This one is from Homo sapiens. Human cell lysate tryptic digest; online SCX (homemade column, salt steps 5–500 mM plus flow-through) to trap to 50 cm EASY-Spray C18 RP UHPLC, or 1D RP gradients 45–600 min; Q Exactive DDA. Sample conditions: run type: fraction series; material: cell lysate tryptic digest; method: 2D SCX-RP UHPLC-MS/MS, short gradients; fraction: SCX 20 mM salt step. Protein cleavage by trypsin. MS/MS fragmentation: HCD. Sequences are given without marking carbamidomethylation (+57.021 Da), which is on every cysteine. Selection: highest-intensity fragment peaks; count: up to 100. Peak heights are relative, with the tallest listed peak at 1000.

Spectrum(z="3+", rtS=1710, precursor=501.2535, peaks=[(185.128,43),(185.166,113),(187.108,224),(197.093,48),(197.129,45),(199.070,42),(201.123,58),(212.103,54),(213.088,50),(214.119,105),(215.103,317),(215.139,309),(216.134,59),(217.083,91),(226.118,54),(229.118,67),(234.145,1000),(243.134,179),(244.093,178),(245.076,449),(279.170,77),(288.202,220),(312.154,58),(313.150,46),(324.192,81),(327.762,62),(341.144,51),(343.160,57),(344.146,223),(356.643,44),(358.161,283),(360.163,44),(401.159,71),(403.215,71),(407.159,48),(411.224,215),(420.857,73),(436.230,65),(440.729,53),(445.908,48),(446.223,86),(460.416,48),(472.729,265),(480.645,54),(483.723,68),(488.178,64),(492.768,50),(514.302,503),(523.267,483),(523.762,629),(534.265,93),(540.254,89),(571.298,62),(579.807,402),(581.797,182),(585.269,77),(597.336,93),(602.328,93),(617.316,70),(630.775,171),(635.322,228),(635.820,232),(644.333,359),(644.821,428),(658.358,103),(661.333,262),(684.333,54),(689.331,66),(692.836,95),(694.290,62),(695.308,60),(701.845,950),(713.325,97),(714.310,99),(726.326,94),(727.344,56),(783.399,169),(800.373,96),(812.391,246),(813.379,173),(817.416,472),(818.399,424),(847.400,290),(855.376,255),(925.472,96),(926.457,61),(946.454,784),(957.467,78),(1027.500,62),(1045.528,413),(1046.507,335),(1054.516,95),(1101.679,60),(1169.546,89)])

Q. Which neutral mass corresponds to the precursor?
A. Evaluating 3 × (m/z − 1.00728) gives 1500.739 Da.

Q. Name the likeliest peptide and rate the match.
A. VN[Deamidated]EIVETNRPDSK, 0.99

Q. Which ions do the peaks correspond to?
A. 234.145 -> y2; 701.845 -> y12²⁺; 946.454 -> y8; 523.267 -> y9²⁺; 817.416 -> y7; 245.076 -> internal N[Deamidated]E; 1045.528 -> y9; 579.807 -> y10²⁺; 644.333 -> y11²⁺; 215.103 -> b2; 215.139 -> internal EI-CO; 358.161 -> internal N[Deamidated]EI; 635.820 -> y11-NH3²⁺; 635.322 -> y11-H2O²⁺; 187.108 -> a2; 344.146 -> b3; 243.134 -> internal EI; 692.836 -> y12-H2O²⁺; 602.328 -> y5; 217.083 -> internal N[Deamidated]E-CO; 446.223 -> y4; 229.118 -> internal VE; 571.298 -> y10-NH3²⁺; 216.134 -> y2-H2O; 201.123 -> internal VE-CO; 213.088 -> internal PD; 197.093 -> b2-H2O